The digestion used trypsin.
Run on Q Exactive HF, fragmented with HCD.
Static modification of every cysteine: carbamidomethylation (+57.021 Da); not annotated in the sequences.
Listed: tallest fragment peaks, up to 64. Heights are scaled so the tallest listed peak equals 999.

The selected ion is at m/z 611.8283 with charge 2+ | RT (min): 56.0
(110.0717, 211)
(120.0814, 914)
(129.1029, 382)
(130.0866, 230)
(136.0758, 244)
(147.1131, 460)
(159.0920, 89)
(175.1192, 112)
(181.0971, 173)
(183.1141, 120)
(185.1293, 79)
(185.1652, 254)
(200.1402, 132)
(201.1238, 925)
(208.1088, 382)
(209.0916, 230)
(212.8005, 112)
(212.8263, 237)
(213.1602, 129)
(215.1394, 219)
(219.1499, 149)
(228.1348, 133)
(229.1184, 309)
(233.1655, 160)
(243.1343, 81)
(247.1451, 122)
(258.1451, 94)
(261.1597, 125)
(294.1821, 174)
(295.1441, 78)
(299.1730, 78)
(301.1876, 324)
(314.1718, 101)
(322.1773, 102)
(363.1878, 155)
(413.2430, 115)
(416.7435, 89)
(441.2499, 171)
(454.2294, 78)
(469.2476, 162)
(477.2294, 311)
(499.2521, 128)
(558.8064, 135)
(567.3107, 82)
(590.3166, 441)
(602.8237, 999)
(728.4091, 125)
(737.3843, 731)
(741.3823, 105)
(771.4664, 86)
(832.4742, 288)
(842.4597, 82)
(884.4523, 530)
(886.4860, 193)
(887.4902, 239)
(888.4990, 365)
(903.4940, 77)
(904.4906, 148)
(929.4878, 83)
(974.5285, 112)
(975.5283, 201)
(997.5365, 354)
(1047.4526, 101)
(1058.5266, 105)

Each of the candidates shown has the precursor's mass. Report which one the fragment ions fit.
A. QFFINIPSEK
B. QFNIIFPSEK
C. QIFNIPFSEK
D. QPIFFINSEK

The answer is D. Matching the b and y ions to the spectrum gives 2 for A, 2 for B, 2 for C and 7 for D.

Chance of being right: 99%
Peak identities: 120.08 is imm(F), 129.10 is y1-H2O, 130.09 is y1-NH3, 147.11 is y1, 200.14 is internal IN-CO, 208.11 is b2-H2O, 209.09 is b2-NH3, 228.13 is internal IN, 233.17 is internal IF-CO, 258.15 is y2-H2O, 261.16 is internal IF, 295.14 is internal FF, 322.18 is b3-NH3, 363.19 is y3, 469.25 is b4-NH3, 477.23 is y4, 590.32 is y5, 602.82 is parent-H2O²⁺, 728.41 is b6-H2O, 737.38 is y6, 842.46 is b7-H2O, 884.45 is y7, 929.49 is b8-H2O, 997.54 is y8, 1058.53 is b9-H2O